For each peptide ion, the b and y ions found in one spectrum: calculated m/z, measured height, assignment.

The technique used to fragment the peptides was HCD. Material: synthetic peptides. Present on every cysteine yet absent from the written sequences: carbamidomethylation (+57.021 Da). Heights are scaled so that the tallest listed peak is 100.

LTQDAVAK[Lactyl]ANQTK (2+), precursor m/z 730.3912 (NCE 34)
147.113 12 y1
215.139 13 b2
248.160 9 y2
343.198 5 b3
376.219 8 y3
458.225 8 b4
490.262 27 y4
529.262 11 b5
561.299 46 y5
628.330 5 b6
699.367 2 b7
761.415 44 y6
832.452 100 y7
931.521 48 y8
1002.558 29 y9
1117.585 41 y10
1245.643 11 y11
1346.691 2 y12

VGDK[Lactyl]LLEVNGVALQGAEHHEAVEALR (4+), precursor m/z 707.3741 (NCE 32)
175.119 11 y1
272.124 6 b3
288.203 2 y2
359.240 11 y3
414.229 4 b7^2+
421.214 1 y11^3+
462.749 8 y8^2+
463.763 3 b8^2+
472.240 13 b4
482.908 3 y13^3+
488.283 5 y4
520.602 5 y14^3+
520.785 1 b9^2+
531.278 10 y9^2+
544.281 7 y15^3+
549.295 23 b10^2+
577.304 4 y16^3+
585.324 22 b5
595.799 3 y10^2+
596.311 6 y17^3+
598.830 2 b11^2+
631.318 7 y11^2+
634.326 9 y18^3+
635.002 1 b18^3+
658.388 19 y6
659.829 58 y12^2+
667.348 1 y19^3+
698.408 15 b6
710.363 4 y20^3+
723.858 17 y13^2+
748.057 1 y21^3+
780.400 41 y14^2+
780.405 41 b22^3+
783.430 1 b15^2+
787.431 10 y7
815.918 100 y15^2+
827.451 25 b7
852.457 1 y23^3+
865.453 13 y16^2+
883.470 1 b17^2+
893.963 19 y17^2+
924.490 21 y8
926.519 10 b8
950.985 20 y18^2+
952.000 7 b18^2+
1000.519 7 y19^2+
1040.562 2 b9
1061.549 7 y9
1065.040 4 y20^2+
1097.584 15 b10
1190.591 5 y10
1196.652 1 b11
1267.689 5 b12
1318.650 5 y12
1446.708 2 y13
1630.830 1 y15

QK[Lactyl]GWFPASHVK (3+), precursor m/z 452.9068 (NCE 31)
147.113 83 y1
165.095 1 b2^2+
235.640 1 y4^2+
246.181 21 y2
319.685 86 y6^2+
329.182 32 b2
383.240 8 y3
386.203 18 b3
393.219 14 y7^2+
444.224 28 b7^2+
470.272 36 y4
486.259 3 y8^2+
514.769 3 y9^2+
541.309 53 y5
572.283 31 b4
638.362 100 y6
719.351 27 b5
887.441 2 b7

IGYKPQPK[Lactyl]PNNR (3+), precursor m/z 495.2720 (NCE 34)
171.113 6 b2
175.119 20 y1
250.632 3 y4^2+
280.166 1 b5^2+
289.162 3 y2
334.176 2 b3
399.217 11 y6^2+
403.205 4 y3
462.271 4 b4
500.258 100 y4
511.773 12 y8^2+
575.820 8 y9^2+
685.862 10 y11^2+
687.382 10 b6
700.374 4 y5
784.435 2 b7
797.426 52 y6
925.485 5 y7
1022.538 60 y8

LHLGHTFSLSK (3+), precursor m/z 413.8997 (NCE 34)
147.113 70 y1
234.145 80 y2
251.150 100 b2
279.661 16 b5^2+
291.168 4 y5^2+
330.185 10 b6^2+
347.229 13 y3
364.234 11 b3
410.222 11 y7^2+
421.256 6 b4
434.261 34 y4
438.732 17 y8^2+
558.315 12 b5
581.329 24 y5
682.377 30 y6
876.457 12 y8

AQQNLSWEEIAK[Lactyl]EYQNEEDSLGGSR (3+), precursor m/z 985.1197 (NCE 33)
175.119 88 y1
200.103 28 b2
376.194 75 y4
555.289 28 b5
576.310 54 y6
691.337 44 y7
820.380 48 y8
949.422 44 y9
1063.465 100 y10
1063.480 100 y18^2+
1354.587 83 y12
1483.630 49 y13

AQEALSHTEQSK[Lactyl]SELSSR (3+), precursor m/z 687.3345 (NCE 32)
175.119 100 y1
200.103 84 b2
262.151 25 y2
329.146 19 b3
349.183 22 y3
400.183 5 b4
462.267 18 y4
591.310 30 y5
678.342 81 y6
737.358 2 b7
774.368 34 y13^2+
838.405 3 b8
930.950 21 y16^2+
965.490 18 y8
967.448 28 b9
1093.548 12 y9
1095.506 32 b10
1182.539 7 b11
1222.591 8 y10
1323.639 4 y11

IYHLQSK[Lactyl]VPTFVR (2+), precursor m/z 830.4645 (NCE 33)
175.119 24 y1
274.187 3 y2
277.155 3 b2
414.214 100 b3
421.256 3 y3
527.298 16 b4
619.356 49 y5
655.356 6 b5
692.391 46 y11^2+
718.425 20 y6
742.388 3 b6
773.922 8 y12^2+
918.541 17 y7
942.504 5 b7
1005.573 66 y8
1041.573 11 b8
1133.631 96 y9
1246.715 82 y10
1383.774 13 y11

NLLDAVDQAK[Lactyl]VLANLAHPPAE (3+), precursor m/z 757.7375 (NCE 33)
148.060 3 y1
219.098 1 y2
228.134 28 b2
316.150 10 y3
341.218 16 b3
413.203 100 y4
456.245 5 b4
460.235 1 y9^2+
527.282 10 b5
550.262 14 y5
570.798 4 b10^2+
621.299 12 y6
626.351 10 b6
666.370 1 y12^2+
734.383 6 y7
741.378 3 b7
848.426 18 y8
869.436 4 b8
919.463 26 y9
940.473 14 b9
1032.547 24 y10
1131.616 17 y11
1140.589 7 b10
1239.658 5 b11
1331.732 6 y12
1402.769 4 y13
1423.779 1 b13
1645.854 2 y15

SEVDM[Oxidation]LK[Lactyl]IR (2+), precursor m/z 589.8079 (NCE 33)
175.119 23 y1
217.082 100 b2
288.203 25 y2
316.150 5 b3
374.723 4 y5^2+
431.177 5 b4
432.236 4 y6^2+
481.771 4 y7^2+
488.319 40 y3
578.213 2 b5
601.403 39 y4
691.297 2 b6
748.439 28 y5
863.466 77 y6
891.413 1 b7
962.534 42 y7
1091.577 1 y8